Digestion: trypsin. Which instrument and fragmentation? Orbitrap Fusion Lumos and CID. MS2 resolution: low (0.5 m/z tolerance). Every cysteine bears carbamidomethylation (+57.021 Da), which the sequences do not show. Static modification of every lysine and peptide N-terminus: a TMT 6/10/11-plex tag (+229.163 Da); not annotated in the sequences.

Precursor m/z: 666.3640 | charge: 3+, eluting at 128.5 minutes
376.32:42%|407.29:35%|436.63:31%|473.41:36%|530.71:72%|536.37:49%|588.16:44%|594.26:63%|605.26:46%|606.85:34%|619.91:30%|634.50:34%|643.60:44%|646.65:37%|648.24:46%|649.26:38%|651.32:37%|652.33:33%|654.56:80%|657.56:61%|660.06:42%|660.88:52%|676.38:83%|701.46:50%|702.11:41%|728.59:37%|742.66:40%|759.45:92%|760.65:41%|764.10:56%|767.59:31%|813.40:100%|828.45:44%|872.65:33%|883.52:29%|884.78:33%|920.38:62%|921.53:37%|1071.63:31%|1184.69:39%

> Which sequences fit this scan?
SLLSEIQALHAQMNGR, secure, 99%

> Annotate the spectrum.
m/z 536.37: b8^2
m/z 605.26: y5
m/z 619.91: y11^2
m/z 676.38: y6
m/z 759.45: b5
m/z 760.65: b5+i
m/z 813.40: y7
m/z 883.52: b14^2
m/z 1071.63: b8
m/z 1184.69: b9

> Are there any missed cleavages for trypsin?
The peptide contains none.

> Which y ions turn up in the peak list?
y5, y6, y7 and y11.

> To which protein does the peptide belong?
A-kinase anchor protein 9 (AKAP9, Q99996), residues 3089 to 3104.